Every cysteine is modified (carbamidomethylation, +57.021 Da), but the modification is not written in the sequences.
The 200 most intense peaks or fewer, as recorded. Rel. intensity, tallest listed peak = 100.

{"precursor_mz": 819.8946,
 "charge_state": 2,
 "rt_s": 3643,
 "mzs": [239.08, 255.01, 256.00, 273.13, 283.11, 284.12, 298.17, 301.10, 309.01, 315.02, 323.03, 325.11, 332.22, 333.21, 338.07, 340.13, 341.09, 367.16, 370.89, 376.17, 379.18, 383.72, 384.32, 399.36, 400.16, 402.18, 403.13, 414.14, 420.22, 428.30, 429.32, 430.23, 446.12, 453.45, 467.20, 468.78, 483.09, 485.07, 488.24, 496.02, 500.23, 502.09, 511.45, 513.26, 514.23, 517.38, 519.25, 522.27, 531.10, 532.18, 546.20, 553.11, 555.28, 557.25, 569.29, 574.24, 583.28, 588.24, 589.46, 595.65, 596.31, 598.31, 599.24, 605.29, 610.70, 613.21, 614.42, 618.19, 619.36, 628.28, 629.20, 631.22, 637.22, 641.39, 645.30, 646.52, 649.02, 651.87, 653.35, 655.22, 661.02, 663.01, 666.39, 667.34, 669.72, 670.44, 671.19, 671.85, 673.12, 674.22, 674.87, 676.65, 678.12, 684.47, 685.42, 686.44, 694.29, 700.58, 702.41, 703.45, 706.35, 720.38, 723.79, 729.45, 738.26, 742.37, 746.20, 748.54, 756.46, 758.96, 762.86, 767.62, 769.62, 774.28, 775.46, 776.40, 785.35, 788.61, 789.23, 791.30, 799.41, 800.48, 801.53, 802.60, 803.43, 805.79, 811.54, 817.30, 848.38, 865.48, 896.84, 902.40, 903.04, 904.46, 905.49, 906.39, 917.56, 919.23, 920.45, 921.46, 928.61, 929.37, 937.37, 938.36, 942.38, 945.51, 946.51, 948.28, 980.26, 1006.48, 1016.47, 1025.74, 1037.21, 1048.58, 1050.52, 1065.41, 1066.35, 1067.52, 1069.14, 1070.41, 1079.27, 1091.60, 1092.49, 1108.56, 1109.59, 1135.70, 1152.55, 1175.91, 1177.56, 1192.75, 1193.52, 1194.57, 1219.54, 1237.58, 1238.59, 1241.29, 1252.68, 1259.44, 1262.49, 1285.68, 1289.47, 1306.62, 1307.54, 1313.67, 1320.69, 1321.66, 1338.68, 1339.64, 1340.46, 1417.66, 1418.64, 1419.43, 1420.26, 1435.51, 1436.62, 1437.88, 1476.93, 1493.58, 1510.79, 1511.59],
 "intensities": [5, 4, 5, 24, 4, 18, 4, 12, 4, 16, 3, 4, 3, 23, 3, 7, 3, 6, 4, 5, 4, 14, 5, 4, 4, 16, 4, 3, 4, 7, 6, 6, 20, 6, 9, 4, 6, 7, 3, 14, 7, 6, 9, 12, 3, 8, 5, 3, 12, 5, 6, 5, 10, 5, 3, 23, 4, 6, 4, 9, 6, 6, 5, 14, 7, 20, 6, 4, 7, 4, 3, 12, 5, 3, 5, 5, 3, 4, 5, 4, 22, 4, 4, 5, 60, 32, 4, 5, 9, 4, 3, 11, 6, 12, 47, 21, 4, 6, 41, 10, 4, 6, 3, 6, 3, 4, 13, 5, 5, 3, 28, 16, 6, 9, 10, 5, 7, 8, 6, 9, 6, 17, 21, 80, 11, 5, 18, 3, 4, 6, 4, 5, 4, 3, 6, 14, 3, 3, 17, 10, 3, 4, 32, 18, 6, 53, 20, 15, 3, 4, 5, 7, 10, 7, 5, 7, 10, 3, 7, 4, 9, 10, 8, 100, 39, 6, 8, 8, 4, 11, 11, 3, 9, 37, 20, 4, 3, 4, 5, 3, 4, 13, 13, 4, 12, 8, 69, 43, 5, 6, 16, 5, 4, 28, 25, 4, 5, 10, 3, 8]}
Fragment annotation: y3 at 333.21, y4 at 446.12, y5 at 517.38, y6 at 574.24, y7 at 702.41, y8 at 817.30, y9 at 945.51, y10 at 1108.56, y11 at 1237.58, y12 at 1338.68, y12++ at 669.72, y13++ at 762.86, b2 at 301.10, b3 at 402.18, b4 at 531.10, b5 at 694.29, b7 at 937.37, b8 at 1065.41, b10 at 1193.52, b11 at 1306.62, b12 at 1435.51, y5-NH3 at 500.23, y6-NH3 at 557.25, y8-H2O at 799.41, y11-H2O at 1219.54, b2-H2O at 283.11, b2-NH3 at 284.12, b4-H2O at 513.26, b7-NH3 at 920.45, b12-H2O at 1417.66, b12-NH3 at 1418.64, a2 at 273.13, b3 isotope at 403.13, b4 isotope at 532.18, y7 isotope at 703.45, b7-NH3 isotope at 921.46, b7 isotope at 938.36, y9 isotope at 946.51, y10 isotope at 1109.59, b10 isotope at 1194.57, y11 isotope at 1238.59, y12 isotope at 1339.64, b12 isotope at 1436.62
Candidate: NWTEYKDQGAIEGK [very high, 99%]
Monoisotopic mass: 1637.7686 Da | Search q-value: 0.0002 | Observed mass: 1637.775 Da | Order not fixed by the main ion series: G13-K14

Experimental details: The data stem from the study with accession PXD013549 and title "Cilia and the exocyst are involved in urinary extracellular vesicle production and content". The analysed material came from Canis lupus familiaris. Proteolytic enzyme: trypsin. Spectrometer: LTQ Orbitrap Elite. Low-resolution MS/MS; allow 0.5 m/z on fragment masses.